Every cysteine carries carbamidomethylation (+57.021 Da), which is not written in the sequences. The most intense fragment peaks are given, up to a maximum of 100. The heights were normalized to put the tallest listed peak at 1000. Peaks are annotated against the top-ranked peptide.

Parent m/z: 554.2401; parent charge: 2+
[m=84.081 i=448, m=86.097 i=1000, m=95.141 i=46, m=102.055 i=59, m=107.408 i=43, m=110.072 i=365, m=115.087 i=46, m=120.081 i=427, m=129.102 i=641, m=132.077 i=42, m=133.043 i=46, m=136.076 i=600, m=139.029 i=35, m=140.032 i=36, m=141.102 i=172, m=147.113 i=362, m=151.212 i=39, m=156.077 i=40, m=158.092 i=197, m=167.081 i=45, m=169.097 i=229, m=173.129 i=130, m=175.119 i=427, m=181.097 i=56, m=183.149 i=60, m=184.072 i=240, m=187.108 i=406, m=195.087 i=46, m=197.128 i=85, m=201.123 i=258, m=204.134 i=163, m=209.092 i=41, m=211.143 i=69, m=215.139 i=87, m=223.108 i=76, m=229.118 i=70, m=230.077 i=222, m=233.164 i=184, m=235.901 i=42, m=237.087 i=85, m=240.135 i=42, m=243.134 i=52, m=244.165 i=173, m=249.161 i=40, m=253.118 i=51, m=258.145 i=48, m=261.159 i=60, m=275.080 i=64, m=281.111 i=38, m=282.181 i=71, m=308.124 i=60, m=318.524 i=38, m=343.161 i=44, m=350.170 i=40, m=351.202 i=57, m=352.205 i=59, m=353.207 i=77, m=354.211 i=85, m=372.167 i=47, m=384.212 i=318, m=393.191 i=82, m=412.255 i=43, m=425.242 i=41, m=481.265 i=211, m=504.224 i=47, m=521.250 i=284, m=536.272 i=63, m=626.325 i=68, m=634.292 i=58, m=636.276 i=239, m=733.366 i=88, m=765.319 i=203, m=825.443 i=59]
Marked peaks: 86.097 imm L/I; 175.119 y1; 521.250 y4; 636.276 y5; 230.077 b2; 765.319 y6; 158.092 y1-NH3; 393.191 y3; 102.055 imm E; 504.224 y4-NH3; 343.161 b3
Ranked matches:
1. NDLEDQMSR	99%
Mods: none | Molecular formula: C42H70N14O19S | Monoisotopic mass: 1106.4662 Da | Error: -0.5 ppm | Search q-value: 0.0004 | Protein's organism: Saccharomyces cerevisiae

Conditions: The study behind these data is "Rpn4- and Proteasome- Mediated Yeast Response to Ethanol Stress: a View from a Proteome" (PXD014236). Species: Saccharomyces cerevisiae. Experimental condition: medium: YPD. Peptides were generated by digestion with trypsin. MS/MS acquired on Q Exactive HF.